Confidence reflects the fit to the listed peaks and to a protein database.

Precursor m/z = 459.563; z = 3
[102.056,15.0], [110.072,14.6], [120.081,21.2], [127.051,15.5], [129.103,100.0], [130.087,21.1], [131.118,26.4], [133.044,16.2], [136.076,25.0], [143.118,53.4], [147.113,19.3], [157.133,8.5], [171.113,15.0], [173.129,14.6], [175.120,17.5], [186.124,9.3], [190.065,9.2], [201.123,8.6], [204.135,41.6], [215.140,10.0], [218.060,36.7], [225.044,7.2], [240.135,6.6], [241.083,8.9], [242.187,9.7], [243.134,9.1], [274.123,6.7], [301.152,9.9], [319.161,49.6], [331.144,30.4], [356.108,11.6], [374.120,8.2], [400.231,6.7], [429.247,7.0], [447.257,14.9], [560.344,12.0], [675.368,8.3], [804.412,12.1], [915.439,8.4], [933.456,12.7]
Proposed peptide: IC(+57.02)GLEEDLKN(+0.98)GK, 99%
Modifications: carbamidomethylation on C2 and deamidation on N10 | Calculated mass: 1375.6653 Da | Organism: Homo sapiens | Observed mass: 1375.667 Da | Residues whose order the peaks leave open: I1-C2
Assigned peaks: 102.056 is immonium E, 129.103 is y1-H2O+, 130.087 is y1-NH3+, 133.044 is immonium C(cam), 147.113 is y1+, 186.124 is y2-H2O+, 204.135 is y2+, 274.123 is b2+, 301.152 is y3-H2O+, 319.161 is y3+, 331.144 is b3+, 356.108 is int(EED-H2O), 374.120 is int(EED), 429.247 is y4-H2O+, 447.257 is y4+, 560.344 is y5+, 675.368 is y6+, 804.412 is y7+, 915.439 is y8-H2O+, 933.456 is y8+

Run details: Species: Homo sapiens. For digestion, trypsin was used. Fragmentation by HCD.